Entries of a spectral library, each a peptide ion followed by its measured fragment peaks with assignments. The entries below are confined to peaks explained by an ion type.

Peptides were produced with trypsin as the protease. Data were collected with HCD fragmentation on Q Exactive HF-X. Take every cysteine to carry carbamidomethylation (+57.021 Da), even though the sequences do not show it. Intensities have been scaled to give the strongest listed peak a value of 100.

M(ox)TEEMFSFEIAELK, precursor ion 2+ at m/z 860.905
249.094=100.0% = b2
1083.585=73.2% = y9
936.516=71.6% = y8
260.200=46.9% = y2
507.182=46.6% = b4
1214.634=44.7% = y10
460.284=40.4% = y4
1343.673=37.1% = y11
147.115=33.0% = y1
129.104=31.9% = y1-H2O
378.138=31.4% = b3
221.099=31.3% = a2
185.095=24.1% = b2-CH4SO
1472.719=22.8% = y12
849.485=21.9% = y7
104.055=21.8% = imm. M
120.082=19.8% = imm. F
573.370=19.2% = y5
489.174=18.2% = b4-H2O
702.420=16.5% = y6
389.245=16.3% = y3
231.080=14.5% = b2-H2O
157.136=13.1% = int IA-CO
360.130=13.1% = b3-H2O
371.234=12.5% = y3-H2O
130.088=11.8% = y1-NH3
185.132=11.3% = int IA
242.190=10.8% = y2-H2O
Certainty: secure

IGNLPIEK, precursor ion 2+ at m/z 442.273
486.299=100.0% = y4
770.452=98.6% = y7
285.160=32.2% = b3
171.115=26.9% = b2
340.192=25.7% = int PIE
713.430=21.5% = y6
276.160=21.0% = y2
258.148=15.0% = y2-H2O
753.426=14.6% = y7-NH3
147.115=14.4% = y1
143.120=14.3% = a2
599.385=13.4% = y5
211.147=11.8% = int LP
183.152=11.6% = int LP-CO
129.104=10.9% = y1-H2O
130.088=8.5% = y1-NH3
382.215=7.3% = int GNLP
172.074=7.2% = int GN
200.142=7.1% = int NL-CO
389.246=4.5% = y3
102.057=4.4% = imm. E
468.288=3.9% = y4-H2O
228.138=3.7% = int NL
478.272=3.5% = b5-NH3
257.164=3.2% = a3
495.299=3.2% = b5
696.403=3.1% = y6-NH3
453.278=2.7% = int LPIE
Certainty: secure